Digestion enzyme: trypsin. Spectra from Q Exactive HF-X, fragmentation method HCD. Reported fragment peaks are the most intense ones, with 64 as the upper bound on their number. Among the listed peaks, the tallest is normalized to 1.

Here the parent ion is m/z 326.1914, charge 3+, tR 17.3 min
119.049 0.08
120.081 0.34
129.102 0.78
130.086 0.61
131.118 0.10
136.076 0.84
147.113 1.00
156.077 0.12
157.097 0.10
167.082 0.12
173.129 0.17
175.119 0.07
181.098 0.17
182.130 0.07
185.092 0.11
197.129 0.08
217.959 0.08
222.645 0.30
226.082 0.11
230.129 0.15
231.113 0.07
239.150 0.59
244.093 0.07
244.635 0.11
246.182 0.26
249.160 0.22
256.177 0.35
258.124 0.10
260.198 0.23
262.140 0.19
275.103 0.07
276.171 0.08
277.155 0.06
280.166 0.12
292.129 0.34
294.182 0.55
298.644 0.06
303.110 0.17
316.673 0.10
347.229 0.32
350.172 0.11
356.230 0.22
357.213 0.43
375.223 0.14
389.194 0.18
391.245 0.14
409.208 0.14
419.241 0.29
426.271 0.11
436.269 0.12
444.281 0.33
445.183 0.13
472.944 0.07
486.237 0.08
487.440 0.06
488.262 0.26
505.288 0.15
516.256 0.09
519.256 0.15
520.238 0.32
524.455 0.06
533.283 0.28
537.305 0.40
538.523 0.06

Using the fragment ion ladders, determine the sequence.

Neutral precursor mass: 975.552 Da, from m/z 326.1914 at charge 3+.

y series from the C-terminal end, starting value H2O + H+ (19.018):
y1 147.113: +128.095 = K
y2 260.198: +113.085 = L/I
y3 347.229: +87.031 = S
y4 444.281: +97.052 = P
Subtracting the last y ion from MH+: 532.28 = a gap, left open

b series, read from the N-terminus, starting from a proton (1.007):
b2 256.177: +255.170 = perhaps R + V (order unknown)
b3 419.241: +163.064 = Y
b4 533.283: +114.042 = N

Sequence with mass gaps: [255.170]YNPSLK. I and L are not distinguished.

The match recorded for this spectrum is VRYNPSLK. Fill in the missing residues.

255.170 Da is VR, whose residues add up to 255.170.
Total: 975.550 Da calculated, 975.552 Da from the precursor.

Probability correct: 99%
Fragment ions:
m/z 147.113: y1 +K
m/z 260.198: y2 +L
m/z 347.229: y3 +S
m/z 444.281: y4 +P
m/z 222.645: y4++
m/z 256.177: b2 +VR
m/z 419.241: b3 +Y
m/z 533.283: b4 +N
m/z 129.102: y1-H2O
m/z 130.086: y1-NH3
m/z 426.271: y4-H2O
m/z 239.150: b2-NH3
m/z 120.081: b2-NH3++
m/z 516.256: b4-NH3
m/z 391.245: a3
m/z 505.288: a4
m/z 157.097: int(PS-CO)
m/z 167.082: int(PS-H2O)
m/z 185.092: int(PS)
m/z 136.076: immonium Y